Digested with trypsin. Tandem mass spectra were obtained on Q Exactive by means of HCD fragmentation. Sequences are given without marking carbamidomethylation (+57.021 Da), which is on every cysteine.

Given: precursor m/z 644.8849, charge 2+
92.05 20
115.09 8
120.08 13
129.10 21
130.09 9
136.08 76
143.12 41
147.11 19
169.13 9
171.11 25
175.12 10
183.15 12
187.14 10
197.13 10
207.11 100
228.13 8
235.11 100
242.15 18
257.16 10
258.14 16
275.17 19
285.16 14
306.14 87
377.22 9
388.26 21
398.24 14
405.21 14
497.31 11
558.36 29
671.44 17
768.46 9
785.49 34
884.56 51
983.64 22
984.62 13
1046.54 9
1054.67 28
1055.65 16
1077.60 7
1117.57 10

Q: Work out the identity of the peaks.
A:
y_1	147.11
y_2	275.17
y_3	388.26
y_5	558.36
y_6	671.44
y_7	785.49
y_8	884.56
y_10	1054.67
b_2	235.11
b_3	306.14
b_4	405.21
y_1-H2O	129.10
y_1-NH3	130.09
y_2-H2O	257.16
y_2-NH3	258.14
y_7-NH3	768.46
a_2	207.11
a_4	377.22
internal AV-CO	143.12
internal AV	171.11
internal NL	228.13
internal IQ	242.15
internal NLG	285.16
internal NLGL	398.24
Y immonium	136.08

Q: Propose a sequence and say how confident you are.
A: AYAVVNLGLIQK
Confidence in the match: confident